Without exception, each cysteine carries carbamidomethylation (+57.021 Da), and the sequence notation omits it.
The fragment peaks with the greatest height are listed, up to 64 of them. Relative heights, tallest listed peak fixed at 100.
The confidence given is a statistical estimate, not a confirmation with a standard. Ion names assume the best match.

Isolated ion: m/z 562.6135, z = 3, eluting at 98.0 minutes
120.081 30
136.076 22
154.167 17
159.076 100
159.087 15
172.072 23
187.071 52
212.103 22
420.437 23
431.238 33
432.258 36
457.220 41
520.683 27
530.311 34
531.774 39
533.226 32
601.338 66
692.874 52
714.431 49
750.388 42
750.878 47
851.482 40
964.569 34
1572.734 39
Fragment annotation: y(4) = 431.238, y(5) = 530.311, y(6) = 601.338, y(7) = 714.431, y(8) = 851.482, y(9) = 964.569, y(13)^2 = 692.874, y(14)^2 = 750.388, b(2) = 187.071, a(2) = 159.076, Imm-F = 120.081
Proposed peptide: DADGDTFLHIAVAQGR
Probability correct: 0.99
Modifications: none
Molecular formula: C72H112N22O25
Calculated mass: 1684.8169 Da
Error: +1.1 ppm
Intensity explained: 58%
Bonds covered: 8 of 15
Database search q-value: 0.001
Stretches of unproven order: D1-A2, G4-F7, A13-R16

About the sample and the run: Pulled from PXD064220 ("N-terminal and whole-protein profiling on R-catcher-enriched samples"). Sample organism: Homo sapiens. Experimental condition: material: cell line lysate, R-catcher-enriched proteins; treatment: R-catcher pull-down (N-terminal arginylation binder); extract: whole-protein tryptic digest, high-pH RPLC fractionated; fraction: high-pH fraction 03. Proteolysis was carried out with trypsin. Acquisition details: instrument Q Exactive, fragmentation HCD.